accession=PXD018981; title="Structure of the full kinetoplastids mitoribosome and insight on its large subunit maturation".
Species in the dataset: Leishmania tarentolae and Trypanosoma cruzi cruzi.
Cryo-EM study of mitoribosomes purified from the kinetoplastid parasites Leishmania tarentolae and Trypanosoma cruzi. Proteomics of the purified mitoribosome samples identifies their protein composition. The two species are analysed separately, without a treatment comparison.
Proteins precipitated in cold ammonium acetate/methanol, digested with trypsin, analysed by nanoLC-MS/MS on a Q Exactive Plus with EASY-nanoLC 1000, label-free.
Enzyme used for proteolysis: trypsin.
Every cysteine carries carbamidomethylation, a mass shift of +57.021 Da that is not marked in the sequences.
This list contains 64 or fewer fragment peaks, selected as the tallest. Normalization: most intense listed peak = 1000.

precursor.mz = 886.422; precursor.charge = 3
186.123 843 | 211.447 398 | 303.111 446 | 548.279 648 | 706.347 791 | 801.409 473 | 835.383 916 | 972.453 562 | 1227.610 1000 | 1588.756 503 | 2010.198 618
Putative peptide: NVLEGRGTEEAALSSGNHESASAQSR
Estimated probability: 60%
Other contenders: nothing close
Observed mass: 2656.244 Da
Assignments:
186.123 843 = a2 | 211.447 398 = ? | 303.111 446 = ? | 548.279 648 = y5 | 706.347 791 = y7 | 801.409 473 = ? | 835.383 916 = y8 | 972.453 562 = y9 | 1227.610 1000 = b12 | 1588.756 503 = ? | 2010.198 618 = ?